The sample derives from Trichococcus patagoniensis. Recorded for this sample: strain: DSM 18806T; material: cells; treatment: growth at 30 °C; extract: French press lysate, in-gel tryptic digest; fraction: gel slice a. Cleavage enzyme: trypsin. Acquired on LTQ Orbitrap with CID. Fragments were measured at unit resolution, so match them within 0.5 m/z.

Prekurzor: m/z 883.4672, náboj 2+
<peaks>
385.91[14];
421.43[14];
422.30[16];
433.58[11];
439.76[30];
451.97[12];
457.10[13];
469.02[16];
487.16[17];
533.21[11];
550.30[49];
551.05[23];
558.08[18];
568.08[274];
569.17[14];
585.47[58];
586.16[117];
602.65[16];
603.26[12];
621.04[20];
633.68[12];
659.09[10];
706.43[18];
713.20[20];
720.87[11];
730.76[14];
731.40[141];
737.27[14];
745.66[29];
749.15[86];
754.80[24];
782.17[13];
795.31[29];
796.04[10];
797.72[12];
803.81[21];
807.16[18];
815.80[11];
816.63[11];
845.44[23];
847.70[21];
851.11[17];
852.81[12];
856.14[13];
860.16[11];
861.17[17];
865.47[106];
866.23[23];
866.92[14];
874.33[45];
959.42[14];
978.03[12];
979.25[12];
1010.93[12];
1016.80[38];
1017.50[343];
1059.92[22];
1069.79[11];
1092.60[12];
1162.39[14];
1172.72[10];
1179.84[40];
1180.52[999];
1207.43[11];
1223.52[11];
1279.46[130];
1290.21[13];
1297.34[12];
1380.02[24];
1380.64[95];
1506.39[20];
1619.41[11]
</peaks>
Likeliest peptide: GTVQTVYPLTETSELK, 0.99
PTMs: none | Elemental formula: C78H128N18O28 | Theoretical neutral mass: 1764.9145 Da | Precursor mass error: +3.0 ppm | Cleavages seen: 5 of 15 | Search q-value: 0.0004 | Observed mass: 1764.920 Da | Order not fixed by the main ion series: G1-V3, P8-K16
Annotated peaks:
y10: 1180.52
y9: 1017.50
b6-H2O: 568.08
b7-H2O: 731.40
y11: 1279.46
b6: 586.16
y12: 1380.64
b7: 749.15
parent-H2O++: 874.33
y14-H2O++: 795.31
y13++: 754.80